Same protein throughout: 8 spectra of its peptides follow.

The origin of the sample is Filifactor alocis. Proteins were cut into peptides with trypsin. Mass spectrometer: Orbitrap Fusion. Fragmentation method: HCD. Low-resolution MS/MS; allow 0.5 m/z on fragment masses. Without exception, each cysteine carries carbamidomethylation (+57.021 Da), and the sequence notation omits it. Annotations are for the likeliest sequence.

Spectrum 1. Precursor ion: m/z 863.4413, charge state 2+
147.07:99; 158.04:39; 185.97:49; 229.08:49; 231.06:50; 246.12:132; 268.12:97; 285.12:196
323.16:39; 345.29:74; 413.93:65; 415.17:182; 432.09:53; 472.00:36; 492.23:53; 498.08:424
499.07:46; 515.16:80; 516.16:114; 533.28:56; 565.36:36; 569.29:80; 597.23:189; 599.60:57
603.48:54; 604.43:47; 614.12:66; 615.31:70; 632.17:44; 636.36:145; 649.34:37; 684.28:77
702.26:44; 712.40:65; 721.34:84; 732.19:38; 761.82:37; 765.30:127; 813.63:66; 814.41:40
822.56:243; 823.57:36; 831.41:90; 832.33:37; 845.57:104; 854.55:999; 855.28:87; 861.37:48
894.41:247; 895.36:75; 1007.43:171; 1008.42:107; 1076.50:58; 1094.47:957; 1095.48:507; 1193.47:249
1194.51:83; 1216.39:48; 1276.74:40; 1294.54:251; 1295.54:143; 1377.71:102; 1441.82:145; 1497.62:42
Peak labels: 854.55 [prec-H2O++], 1094.47 [y10+], 1095.48 [y10+ M+1], 1294.54 [y12+], 1193.47 [y11+], 894.41 [y8+], 285.12 [b3+], 597.23 [y11++], 415.17 [b4-NH3+], 1007.43 [y9+], 636.36 [y6+], 1441.82 [y13+], 1295.54 [y12+ M+1], 246.12 [y2+], 765.30 [y7+], 516.16 [b5-NH3+], 1008.42 [y9+ M+1], 147.07 [y1+], 268.12 [b3-NH3+], 721.34 [y13++], 1194.51 [y11+ M+1], 515.16 [b5-H2O+], 895.36 [y8+ M+1], 345.29 [y3+], 615.31 [b6-NH3+], 614.12 [b6-H2O+], 712.40 [y13-H2O++], 1076.50 [y10-H2O+], 533.28 [b5+], 432.09 [b4+], 492.23 [y4+], 229.08 [y2-NH3+], 185.97 [b2+], 1216.39 [b12-H2O+], 702.26 [b7-NH3+], 632.17 [b6+], 1276.74 [y12-H2O+], 158.04 [a2+], 832.33 [b8+], 761.82 [y14-H2O++]
Best match: QGVM(+15.99)TVSLEEGSFVVK
Confidence in the match: 99%

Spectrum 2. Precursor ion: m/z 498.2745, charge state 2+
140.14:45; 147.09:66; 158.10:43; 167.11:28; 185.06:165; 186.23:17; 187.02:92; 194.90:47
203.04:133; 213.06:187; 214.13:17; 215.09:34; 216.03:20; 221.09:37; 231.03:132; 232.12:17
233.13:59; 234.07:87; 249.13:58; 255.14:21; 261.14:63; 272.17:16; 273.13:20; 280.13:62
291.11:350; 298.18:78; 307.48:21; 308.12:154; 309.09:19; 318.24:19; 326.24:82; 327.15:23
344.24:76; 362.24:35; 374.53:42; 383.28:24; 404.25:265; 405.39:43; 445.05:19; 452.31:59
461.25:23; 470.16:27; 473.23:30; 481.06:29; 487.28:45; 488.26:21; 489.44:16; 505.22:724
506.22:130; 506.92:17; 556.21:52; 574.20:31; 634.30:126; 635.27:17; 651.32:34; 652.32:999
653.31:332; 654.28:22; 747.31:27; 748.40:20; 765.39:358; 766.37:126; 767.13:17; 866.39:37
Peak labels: 652.32 [y6+], 505.22 [y5+], 765.39 [y7+], 291.11 [y3+], 653.31 [y6+ M+1], 404.25 [y4+], 213.06 [b2-H2O+], 203.04 [a2+], 231.03 [b2+], 506.22 [y5+ M+1], 766.37 [y7+ M+1], 634.30 [y6-H2O+], 234.07 [y2+], 326.24 [b3-H2O+], 344.24 [b3+], 147.09 [y1+], 487.28 [y5-H2O+], 405.39 [y4+ M+1], 866.39 [y8+], 574.20 [b5-H2O+], 473.23 [b4-H2O+], 747.31 [y7-H2O+], 383.28 [y7++], 273.13 [y3-H2O+]
Best match: ETIFTLGSK
Confidence in the match: 99%

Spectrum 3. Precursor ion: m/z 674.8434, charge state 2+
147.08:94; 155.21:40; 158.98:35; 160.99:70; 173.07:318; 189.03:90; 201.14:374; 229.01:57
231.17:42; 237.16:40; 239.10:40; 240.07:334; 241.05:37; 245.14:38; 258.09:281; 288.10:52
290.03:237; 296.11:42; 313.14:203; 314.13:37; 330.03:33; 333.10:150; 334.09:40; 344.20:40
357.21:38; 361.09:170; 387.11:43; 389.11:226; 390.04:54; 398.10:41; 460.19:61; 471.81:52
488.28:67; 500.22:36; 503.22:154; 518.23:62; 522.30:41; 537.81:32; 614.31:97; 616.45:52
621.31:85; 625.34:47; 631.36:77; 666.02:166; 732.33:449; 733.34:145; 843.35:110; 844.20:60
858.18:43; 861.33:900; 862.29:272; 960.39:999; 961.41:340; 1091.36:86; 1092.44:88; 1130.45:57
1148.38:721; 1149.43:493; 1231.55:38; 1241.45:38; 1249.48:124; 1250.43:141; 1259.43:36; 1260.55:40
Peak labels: 960.39 [y9+], 861.33 [y8+], 1148.38 [y11+], 1149.43 [y11+ M+1], 732.33 [y7+], 201.14 [b2+], 961.41 [y9+ M+1], 240.07 [b3-H2O+], 173.07 [a2+], 258.09 [b3+], 862.29 [y8+ M+1], 389.11 [b4+], 361.09 [a4+], 666.02 [prec-H2O++], 503.22 [y5+], 333.10 [y3+], 733.34 [y7+ M+1], 1249.48 [y12+], 843.35 [y8-H2O+], 614.31 [y6-NH3+], 147.08 [y1+], 1091.36 [y10+], 631.36 [y6+], 488.28 [b5+], 460.19 [a5+], 844.20 [y8-H2O+ M+1], 1130.45 [y11-H2O+], 390.04 [b4+ M+1], 625.34 [y12++], 1231.55 [y12-H2O+]
Best match: VTGMVETQGLGEK
Confidence in the match: 99%

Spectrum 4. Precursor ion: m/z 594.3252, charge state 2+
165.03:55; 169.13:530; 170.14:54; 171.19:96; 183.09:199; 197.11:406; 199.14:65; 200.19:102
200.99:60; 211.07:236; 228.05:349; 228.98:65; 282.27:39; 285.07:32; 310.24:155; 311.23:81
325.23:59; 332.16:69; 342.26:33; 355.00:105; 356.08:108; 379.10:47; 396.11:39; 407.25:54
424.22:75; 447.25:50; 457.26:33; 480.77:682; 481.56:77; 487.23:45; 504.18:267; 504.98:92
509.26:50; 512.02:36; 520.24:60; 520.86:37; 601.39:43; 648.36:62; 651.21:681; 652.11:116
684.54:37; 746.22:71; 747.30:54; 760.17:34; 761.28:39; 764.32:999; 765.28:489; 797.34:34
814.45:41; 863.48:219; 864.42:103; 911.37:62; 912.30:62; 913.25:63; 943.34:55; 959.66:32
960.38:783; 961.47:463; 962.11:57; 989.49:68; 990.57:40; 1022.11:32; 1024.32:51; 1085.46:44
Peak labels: 764.32 [y7+], 960.38 [y9+], 480.77 [y9++], 651.21 [y6+], 765.28 [y7+ M+1], 961.47 [y9+ M+1], 228.05 [b2+], 504.18 [y5+], 211.07 [b2-NH3+], 863.48 [y8+], 652.11 [y6+ M+1], 864.42 [y8+ M+1], 200.19 [a2+ or y2-H2O+], 424.22 [b4+], 746.22 [y7-H2O+], 332.16 [y3+], 520.24 [b5-NH3+], 325.23 [b3+], 943.34 [y9-NH3+], 407.25 [b4-NH3+], 447.25 [y4+], 509.26 [a5+], 487.23 [y5-NH3+], 396.11 [a4+]
Best match: LNPVLFGDNAK
Confidence in the match: 99%

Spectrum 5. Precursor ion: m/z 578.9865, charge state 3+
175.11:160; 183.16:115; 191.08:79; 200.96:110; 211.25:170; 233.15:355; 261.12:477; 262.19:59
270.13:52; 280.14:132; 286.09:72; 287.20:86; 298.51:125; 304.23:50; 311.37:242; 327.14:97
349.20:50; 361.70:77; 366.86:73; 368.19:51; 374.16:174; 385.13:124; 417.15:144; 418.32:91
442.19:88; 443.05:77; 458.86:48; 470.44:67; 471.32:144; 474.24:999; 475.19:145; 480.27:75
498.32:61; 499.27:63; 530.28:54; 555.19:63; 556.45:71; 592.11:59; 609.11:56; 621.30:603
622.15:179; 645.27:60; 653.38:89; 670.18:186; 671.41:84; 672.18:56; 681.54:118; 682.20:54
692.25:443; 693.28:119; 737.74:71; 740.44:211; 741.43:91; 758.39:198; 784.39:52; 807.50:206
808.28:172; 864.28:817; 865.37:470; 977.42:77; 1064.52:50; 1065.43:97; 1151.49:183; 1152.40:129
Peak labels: 474.24 [y4+], 864.28 [y8+], 621.30 [y5+], 261.12 [b2+], 865.37 [y8+ M+1], 692.25 [y6+], 233.15 [a2+], 311.37 [y5++], 740.44 [b7-H2O+], 807.50 [y7+], 758.39 [b7+], 1151.49 [y11+], 622.15 [y5+ M+1], 374.16 [b3+], 175.11 [y1+], 475.19 [y4+ M+1], 417.15 [y3+], 471.32 [b4+], 1152.40 [y11+ M+1], 693.28 [y6+ M+1], 681.54 [y13++], 741.43 [b7-H2O+ M+1], 653.38 [b6-H2O+], 977.42 [y9+], 480.27 [y9-H2O++], 286.09 [y2-H2O+], 737.74 [y14++], 304.23 [y2+], 1064.52 [y10+]
Best match: LFLPLSSLGDAFGLER
Confidence in the match: 99%

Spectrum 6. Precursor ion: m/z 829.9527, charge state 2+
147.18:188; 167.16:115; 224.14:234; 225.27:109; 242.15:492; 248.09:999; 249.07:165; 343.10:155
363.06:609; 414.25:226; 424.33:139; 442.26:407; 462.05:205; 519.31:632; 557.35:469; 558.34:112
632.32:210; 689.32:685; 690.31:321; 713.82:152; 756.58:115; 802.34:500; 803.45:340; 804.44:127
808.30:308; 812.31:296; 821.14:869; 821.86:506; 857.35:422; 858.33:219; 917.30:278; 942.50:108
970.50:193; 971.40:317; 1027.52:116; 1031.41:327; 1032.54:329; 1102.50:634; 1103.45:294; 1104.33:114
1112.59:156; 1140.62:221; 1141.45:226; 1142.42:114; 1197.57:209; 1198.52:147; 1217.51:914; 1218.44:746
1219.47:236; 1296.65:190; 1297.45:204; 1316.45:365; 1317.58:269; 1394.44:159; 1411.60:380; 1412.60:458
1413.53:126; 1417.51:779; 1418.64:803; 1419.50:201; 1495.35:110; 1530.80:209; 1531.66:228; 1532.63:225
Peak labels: 248.09 [y2+], 1217.51 [y12+], 821.14 [prec-H2O++], 1418.64 [y14+ M+1], 1417.51 [y14+], 1218.44 [y12+ M+1], 689.32 [y7+], 1102.50 [y11+], 519.31 [y5+], 363.06 [y3+], 821.86 [prec-NH3++], 802.34 [y8+], 242.15 [b2+], 557.35 [b5+], 857.35 [b8+], 442.26 [b4+], 1411.60 [b14+], 1316.45 [y13+], 1031.41 [y10+], 690.31 [y7+ M+1], 1103.45 [y11+ M+1], 917.30 [y9+], 1317.58 [y13+ M+1], 224.14 [b2-H2O+], 1531.66 [y15+ M+1], 414.25 [a4+], 1140.62 [b11+], 858.33 [b8+ M+1], 632.32 [y6+], 1197.57 [b12+], 1530.80 [y15+], 462.05 [y4+], 970.50 [b9+], 1296.65 [b13+], 147.18 [y1+], 1112.59 [a11+], 343.10 [b3+], 1198.52 [b12+ M+1], 424.33 [b4-H2O+], 1027.52 [b10+], 558.34 [b5+ M+1]
Best match: KLTVDANDIGLGVDTK
Confidence in the match: 99%

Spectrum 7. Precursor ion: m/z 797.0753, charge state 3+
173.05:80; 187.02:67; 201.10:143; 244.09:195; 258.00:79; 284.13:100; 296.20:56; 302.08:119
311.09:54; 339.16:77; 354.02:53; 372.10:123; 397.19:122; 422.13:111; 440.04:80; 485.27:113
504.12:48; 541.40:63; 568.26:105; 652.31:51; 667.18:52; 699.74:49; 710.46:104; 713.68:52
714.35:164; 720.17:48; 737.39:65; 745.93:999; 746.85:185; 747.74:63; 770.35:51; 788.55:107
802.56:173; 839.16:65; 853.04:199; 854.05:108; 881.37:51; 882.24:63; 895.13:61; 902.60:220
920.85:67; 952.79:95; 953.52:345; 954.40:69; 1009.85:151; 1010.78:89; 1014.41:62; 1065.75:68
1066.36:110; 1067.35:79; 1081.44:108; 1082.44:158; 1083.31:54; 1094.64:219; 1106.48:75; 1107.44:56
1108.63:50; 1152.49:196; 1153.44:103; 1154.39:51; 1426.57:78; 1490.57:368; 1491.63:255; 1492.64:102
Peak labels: 745.93 [y13++], 1490.57 [y13+], 1491.63 [y13+ M+1], 902.60 [y16++], 853.04 [y15++], 1152.49 [y9+], 244.09 [b3+], 802.56 [y14++], 1009.85 [y18++], 372.10 [b4+], 485.27 [b5+], 422.13 [y3+], 1081.44 [y8+], 568.26 [b6-H2O+], 1153.44 [y9+ M+1], 952.79 [y17++], 1106.48 [b12-H2O+], 541.40 [y8++], 1107.44 [b12-H2O+ M+1], 354.02 [b4-H2O+], 881.37 [b9-H2O+], 652.31 [y5+]
Best match: GGEQLTVTLPAGIAWNETEM(+15.99)KK
Confidence in the match: 99%

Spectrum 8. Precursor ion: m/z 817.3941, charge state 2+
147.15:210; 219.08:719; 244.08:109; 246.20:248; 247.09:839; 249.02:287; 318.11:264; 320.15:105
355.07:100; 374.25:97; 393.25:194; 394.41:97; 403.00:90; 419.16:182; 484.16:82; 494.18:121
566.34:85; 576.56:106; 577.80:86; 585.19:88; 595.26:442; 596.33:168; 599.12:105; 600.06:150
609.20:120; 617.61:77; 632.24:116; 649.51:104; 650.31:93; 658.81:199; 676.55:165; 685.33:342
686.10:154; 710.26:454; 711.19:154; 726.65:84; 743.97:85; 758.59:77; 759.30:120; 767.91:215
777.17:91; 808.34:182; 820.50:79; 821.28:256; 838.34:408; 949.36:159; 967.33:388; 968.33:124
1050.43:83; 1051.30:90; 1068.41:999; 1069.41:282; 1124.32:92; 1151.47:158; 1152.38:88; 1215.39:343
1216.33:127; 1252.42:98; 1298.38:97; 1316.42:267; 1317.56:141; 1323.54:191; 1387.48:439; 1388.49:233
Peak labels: 1068.41 [y9+], 247.09 [b2+], 219.08 [a2+], 710.26 [y6+], 595.26 [y5+], 1387.48 [y12+], 838.34 [y7+], 967.33 [y8+], 1215.39 [y10+], 685.33 [y12-H2O++], 1069.41 [y9+ M+1], 1316.42 [y11+], 318.11 [b3+], 821.28 [y7-NH3+], 246.20 [y2+], 767.91 [y13++], 147.15 [y1+], 658.81 [y11++], 393.25 [y3+], 419.16 [b4+], 808.34 [prec-H2O++], 596.33 [y5+ M+1], 949.36 [y8-H2O+], 711.19 [y6+ M+1], 1317.56 [y11+ M+1], 1216.33 [y10+ M+1], 968.33 [y8+ M+1], 494.18 [y4+], 1050.43 [y9-H2O+], 484.16 [y8++], 820.50 [y7-H2O+], 758.59 [y13-H2O++]
Best match: VFATM(+15.99)TEQDTTFVK
Confidence in the match: 99%

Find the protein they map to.
Copper amine oxidase domain protein (HMPREF0389_01546, D6GTV7).

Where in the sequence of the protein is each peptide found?
QGVMTVSLEEGSFVVK (56-71), VTGMVETQGLGEK (113-125), KLTVDANDIGLGVDTK (126-141), VFATMTEQDTTFVK (142-155), GGEQLTVTLPAGIAWNETEMKK (181-202), LNPVLFGDNAK (433-443), ETIFTLGSK (543-551), LFLPLSSLGDAFGLER (635-650).

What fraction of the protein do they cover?
117/667 residues (18%).